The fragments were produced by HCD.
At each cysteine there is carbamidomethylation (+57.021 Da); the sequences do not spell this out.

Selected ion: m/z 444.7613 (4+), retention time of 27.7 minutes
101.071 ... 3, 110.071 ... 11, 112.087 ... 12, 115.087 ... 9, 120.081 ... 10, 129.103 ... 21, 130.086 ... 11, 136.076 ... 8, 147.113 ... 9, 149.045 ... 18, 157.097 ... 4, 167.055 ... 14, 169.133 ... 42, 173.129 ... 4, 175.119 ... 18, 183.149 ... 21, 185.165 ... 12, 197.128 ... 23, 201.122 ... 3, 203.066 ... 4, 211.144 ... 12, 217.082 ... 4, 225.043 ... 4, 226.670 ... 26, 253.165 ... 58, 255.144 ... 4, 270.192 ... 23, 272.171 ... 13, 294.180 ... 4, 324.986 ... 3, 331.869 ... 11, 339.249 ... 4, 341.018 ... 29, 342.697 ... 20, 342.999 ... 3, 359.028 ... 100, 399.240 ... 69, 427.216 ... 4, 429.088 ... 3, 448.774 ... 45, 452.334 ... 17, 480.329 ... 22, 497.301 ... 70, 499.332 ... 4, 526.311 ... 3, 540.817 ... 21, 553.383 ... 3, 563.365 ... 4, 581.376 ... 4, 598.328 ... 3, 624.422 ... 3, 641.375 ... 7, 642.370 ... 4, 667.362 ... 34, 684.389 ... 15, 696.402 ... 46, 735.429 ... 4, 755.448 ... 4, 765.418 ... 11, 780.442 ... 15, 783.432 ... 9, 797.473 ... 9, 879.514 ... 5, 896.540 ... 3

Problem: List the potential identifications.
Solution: LRPITDSPVLGAQRPR 0.99

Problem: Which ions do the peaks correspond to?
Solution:
175.12 → y1
272.17 → y2
684.39 → y6
342.70 → y6 2+
797.47 → y7
399.24 → y7 2+
896.54 → y8
448.77 → y8 2+
497.30 → y9 2+
331.87 → y9 3+
540.82 → y10 2+
598.33 → y11 2+
270.19 → b2
480.33 → b4
581.38 → b5
696.40 → b6
783.43 → b7
255.14 → y2-NH3
667.36 → y6-NH3
780.44 → y7-NH3
879.51 → y8-NH3
253.17 → b2-NH3
563.37 → b5-H2O
765.42 → b7-H2O
339.25 → a3
452.33 → a4
553.38 → a5
169.13 → int. PV-CO
183.15 → int. PI-CO
197.13 → int. PV
203.07 → int. DS
211.14 → int. PI
217.08 → int. TD
427.22 → int. PITD
101.07 → imm. Q
112.09 → imm. R-NH3

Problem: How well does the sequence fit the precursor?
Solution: The calculated m/z is 444.7614, so the error is -0.3 ppm.

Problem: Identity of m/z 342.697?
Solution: mz=342.697; ion=y6 2+; description=the last 6 residues (GAQRPR), charge 2+

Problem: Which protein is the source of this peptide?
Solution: Methionine adenosyltransferase 2 subunit beta (MAT2B, Q9NZL9), residues 276 to 291.